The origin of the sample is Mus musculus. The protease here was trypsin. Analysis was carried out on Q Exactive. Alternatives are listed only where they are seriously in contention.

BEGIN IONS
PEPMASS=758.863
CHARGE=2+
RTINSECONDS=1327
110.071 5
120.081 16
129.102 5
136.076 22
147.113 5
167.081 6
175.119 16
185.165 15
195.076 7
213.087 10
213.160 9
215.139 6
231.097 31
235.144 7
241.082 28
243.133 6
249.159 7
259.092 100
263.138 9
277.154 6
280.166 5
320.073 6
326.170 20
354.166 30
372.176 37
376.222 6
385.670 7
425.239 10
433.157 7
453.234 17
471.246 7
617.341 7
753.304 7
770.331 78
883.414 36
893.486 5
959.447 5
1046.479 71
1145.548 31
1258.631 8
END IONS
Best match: EEIVYLPC(cys)IYR, highly likely, 85%
Formula: C68H105N15O20S2
Matched intensity: 85%
Bonds covered: 6 of 10
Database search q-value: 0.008
Residues whose order the peaks leave open: P7-Y10
Interpreted peaks: b2 at 259.092, y5 at 770.331, y7 at 1046.479, b3 at 372.176, y6 at 883.414, a2 at 231.097, y8 at 1145.548, b3-H2O at 354.166, b2-H2O at 241.082, immonium Y at 136.076, b4-H2O at 453.234, y1 at 175.119, int. IV-CO at 185.165, int. IV at 213.160, int. VY at 263.138, y9 at 1258.631, y5-NH3 at 753.304, int. YL-CO at 249.159, int. VY-CO at 235.144, int. LPC(cys) at 433.157, b4 at 471.246, y5++ at 385.670, int. PC(cys) at 320.073, int. IVY at 376.222, int. YL at 277.154, int. EI at 243.133, int. EI-CO at 215.139